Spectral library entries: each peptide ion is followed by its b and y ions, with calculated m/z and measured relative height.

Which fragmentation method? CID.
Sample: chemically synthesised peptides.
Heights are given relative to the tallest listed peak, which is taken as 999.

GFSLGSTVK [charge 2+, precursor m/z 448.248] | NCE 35
147.113 [23] y1
205.097 [281] b2
246.145 [14] y5 2+
246.181 [14] y2
292.129 [143] b3
346.203 [70] y7 2+
347.229 [33] y3
405.213 [155] b4
419.737 [9] y8 2+
434.261 [83] y4
462.235 [29] b5
491.282 [641] y5
549.267 [20] b6
604.366 [194] y6
650.314 [9] b7
691.398 [999] y7
749.383 [49] b8

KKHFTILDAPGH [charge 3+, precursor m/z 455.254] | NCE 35
129.102 [10] b2 2+
155.579 [5] y3 2+
156.077 [140] y1
191.098 [4] y4 2+
213.098 [37] y2
248.611 [18] y5 2+
257.197 [124] b2
271.166 [13] b4 2+
305.153 [181] y6 2+
310.151 [490] y3
321.690 [144] b5 2+
361.695 [86] y7 2+
378.232 [711] b6 2+
381.188 [409] y4
394.256 [53] b3
412.219 [110] y8 2+
434.774 [999] b7 2+
485.753 [19] y9 2+
492.287 [375] b8 2+
496.215 [939] y5
527.806 [217] b9 2+
541.325 [65] b4
554.283 [254] y10 2+
604.843 [299] b11 2+
609.299 [732] y6
618.330 [76] y11 2+
642.372 [104] b5
722.383 [146] y7
755.456 [134] b6
823.431 [32] y8
868.540 [12] b7
970.499 [8] y9
983.567 [5] b8
1054.604 [6] b9
1107.558 [1] y10

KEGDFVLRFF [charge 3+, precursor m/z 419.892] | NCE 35
166.086 [62] y1
235.132 [5] y3 2+
289.134 [10] b5 2+
291.674 [226] y4 2+
313.155 [36] y2
315.166 [4] b3
338.669 [385] b6 2+
341.208 [74] y5 2+
395.211 [98] b7 2+
414.742 [5] y6 2+
430.193 [21] b4
469.256 [150] y3
473.261 [106] b8 2+
546.795 [149] b9 2+
565.287 [12] y9 2+
577.262 [515] b5
582.340 [999] y4
676.330 [149] b6
681.408 [25] y5
828.477 [1] y6

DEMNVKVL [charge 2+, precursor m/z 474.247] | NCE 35
132.102 [1] y1
231.170 [318] y2
245.077 [471] b2
352.212 [109] y6 2+
359.165 [583] b6 2+
359.265 [583] y3
376.117 [131] b3
408.700 [243] b7 2+
458.334 [193] y4
490.160 [114] b4
572.377 [575] y5
589.229 [661] b5
703.417 [692] y6
717.324 [273] b6
816.392 [999] b7
832.460 [3] y7

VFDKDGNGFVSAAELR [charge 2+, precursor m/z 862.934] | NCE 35
247.144 [7] b2
288.203 [211] y2
362.171 [53] b3
417.193 [79] b8 2+
417.246 [79] y3
475.259 [5] y9 2+
488.283 [154] y4
490.266 [68] b4
490.727 [68] b9 2+
532.280 [4] y10 2+
540.261 [3] b10 2+
559.320 [168] y5
605.293 [299] b5
618.304 [8] y12 2+
619.296 [19] b12 2+
646.352 [800] y6
662.314 [62] b6
682.352 [729] y13 2+
719.336 [15] b14 2+
739.865 [667] y14 2+
745.420 [519] y7
776.357 [184] b7
813.400 [288] y15 2+
833.379 [93] b8
892.489 [246] y8
949.510 [736] y9
980.447 [84] b9
1063.553 [234] y10
1079.516 [183] b10
1120.575 [999] y11
1166.548 [45] b11
1235.601 [883] y12
1237.585 [77] b12
1308.622 [50] b13
1363.696 [46] y13
1437.664 [169] b14
1478.723 [79] y14
1550.749 [59] b15
1625.792 [3] y15

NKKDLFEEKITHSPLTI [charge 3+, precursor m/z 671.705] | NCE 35
233.150 [104] y2
243.145 [88] b2
300.179 [61] b5 2+
334.192 [31] y6 2+
346.234 [37] y3
371.240 [44] b3
373.713 [74] b6 2+
438.235 [62] b7 2+
441.258 [70] y8 2+
443.286 [728] y4
486.267 [116] b4
505.306 [127] y9 2+
530.318 [238] y5
566.803 [213] b9 2+
569.827 [270] y10 2+
599.351 [237] b5
623.346 [326] b10 2+
634.348 [393] y11 2+
742.399 [592] b12 2+
746.420 [117] b6
764.424 [163] y13 2+
768.425 [138] y7
785.915 [775] b13 2+
821.938 [193] y14 2+
834.441 [98] b14 2+
875.462 [205] b7
881.509 [222] y8
885.985 [430] y15 2+
890.983 [999] b15 2+
941.507 [612] b16 2+
950.033 [35] y16 2+
1004.505 [117] b8
1009.604 [44] y9
1132.600 [13] b9
1138.647 [26] y10
1245.684 [17] b10
1267.689 [2] y11
1346.731 [2] b11
1414.758 [3] y12
1483.790 [3] b12
1570.822 [3] b13

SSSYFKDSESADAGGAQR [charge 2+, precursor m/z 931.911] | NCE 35
262.103 [3] b3
303.178 [28] y2
374.215 [27] y3
425.167 [29] b4
431.236 [38] y4
481.220 [35] y10 2+
488.258 [175] y5
516.219 [4] b9 2+
559.295 [895] y6
572.235 [51] b5
582.250 [33] y12 2+
595.254 [9] b11 2+
646.297 [146] y13 2+
652.768 [6] b12 2+
674.322 [185] y7
688.286 [18] b13 2+
700.330 [56] b6
719.831 [183] y14 2+
745.307 [159] b15 2+
745.359 [159] y8
801.363 [127] y15 2+
815.357 [304] b7
832.391 [609] y9
844.855 [259] b17 2+
844.879 [259] y16 2+
888.395 [98] y17 2+
902.389 [91] b8
961.433 [182] y10
1031.432 [173] b9
1048.465 [573] y11
1118.464 [9] b10
1163.492 [999] y12
1189.501 [59] b11
1291.587 [318] y13
1304.528 [383] b12
1375.565 [26] b13
1438.656 [176] y14
1489.608 [11] b15
1560.645 [5] b16
1601.719 [27] y15
1688.703 [46] b17
1688.751 [46] y16